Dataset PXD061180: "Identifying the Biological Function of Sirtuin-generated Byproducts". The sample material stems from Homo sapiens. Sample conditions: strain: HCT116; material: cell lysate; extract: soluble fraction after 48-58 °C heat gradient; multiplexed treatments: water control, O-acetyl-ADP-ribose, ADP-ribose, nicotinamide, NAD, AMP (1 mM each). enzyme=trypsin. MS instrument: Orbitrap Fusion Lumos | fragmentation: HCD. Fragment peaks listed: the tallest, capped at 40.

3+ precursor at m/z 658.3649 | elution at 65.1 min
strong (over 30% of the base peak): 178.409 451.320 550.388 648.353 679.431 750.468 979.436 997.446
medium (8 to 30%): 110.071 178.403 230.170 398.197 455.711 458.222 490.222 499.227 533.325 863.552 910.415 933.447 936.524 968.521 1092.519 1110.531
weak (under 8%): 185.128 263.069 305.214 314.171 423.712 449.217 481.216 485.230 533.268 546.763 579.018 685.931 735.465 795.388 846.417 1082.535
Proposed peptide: [+304.2071]-S[+27.9949]LDM[+15.9949]DSIIAEVK[+304.2071]
Conf.: probable, 90%
Theoretical neutral mass: 1972.0684 Da | Error: +2.3 ppm | Explained intensity: 58% | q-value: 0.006 | Protein: Keratin, type II cytoskeletal 8 (KRT8, P05787) | Protein positions: 253-264 | Taxon: Homo sapiens | Observed mass: 1972.073 Da | Residues whose order the peaks leave open: S1-L2
Ions assigned: {"451.320": "y1", "550.388": "y2", "679.431": "y3", "750.468": "y4", "863.552": "y5", "533.325": "b2", "648.353": "b3", "795.388": "b4", "910.415": "b5", "997.446": "b6", "1110.531": "b7", "846.417": "b5-64", "933.447": "b6-64", "979.436": "b6-18", "1092.519": "b7-18", "1082.535": "a7", "185.128": "IA internal", "263.069": "DM[+15.9949] internal", "314.171": "IAE internal", "305.214": "whole tag"}